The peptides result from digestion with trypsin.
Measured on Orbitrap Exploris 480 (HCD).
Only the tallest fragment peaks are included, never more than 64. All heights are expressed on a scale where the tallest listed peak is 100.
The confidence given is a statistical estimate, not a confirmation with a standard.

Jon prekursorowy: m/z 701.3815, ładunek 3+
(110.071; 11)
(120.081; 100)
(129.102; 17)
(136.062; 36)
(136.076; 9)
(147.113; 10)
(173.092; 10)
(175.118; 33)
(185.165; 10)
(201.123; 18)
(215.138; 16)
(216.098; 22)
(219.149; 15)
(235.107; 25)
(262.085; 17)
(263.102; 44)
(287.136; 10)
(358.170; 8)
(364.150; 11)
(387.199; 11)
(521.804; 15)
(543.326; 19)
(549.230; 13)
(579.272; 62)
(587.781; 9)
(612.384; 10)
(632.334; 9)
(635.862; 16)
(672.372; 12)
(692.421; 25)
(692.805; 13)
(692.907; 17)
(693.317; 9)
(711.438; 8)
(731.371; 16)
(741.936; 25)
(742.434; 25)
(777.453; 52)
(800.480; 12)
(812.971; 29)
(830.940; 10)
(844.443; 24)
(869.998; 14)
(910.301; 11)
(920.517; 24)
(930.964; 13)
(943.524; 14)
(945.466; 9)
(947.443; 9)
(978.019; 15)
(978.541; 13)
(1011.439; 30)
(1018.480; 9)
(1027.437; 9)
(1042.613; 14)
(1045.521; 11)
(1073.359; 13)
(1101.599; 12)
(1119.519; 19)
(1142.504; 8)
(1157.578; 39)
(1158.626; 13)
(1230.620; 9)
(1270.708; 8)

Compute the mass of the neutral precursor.
Computed: 2101.123 Da. Method: (m/z − 1.00728) × 3.

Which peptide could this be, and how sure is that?
* FDTNAAVLIDNKKEPIGTR (prob. 99%)

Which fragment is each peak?
immonium F (120.081); y1 (175.118); a2 (235.107); b2 (263.102); TNA internal (287.136); DNK internal (358.170); b3 (364.150); y9 2+ (521.804); y5 (543.326); b5 (549.230); y11 2+ (635.862); y6 (672.372); y13 2+ (741.936); y13 2+ isotope (742.434); y14 2+ (777.453); y15 2+ (812.971); y16 2+ (869.998); y17 2+ (920.517); y18 2+ (978.019); y11 (1270.708)

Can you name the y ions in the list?
y1, y5, y6, y9, y11, y13, y14, y15, y16, y17 and y18.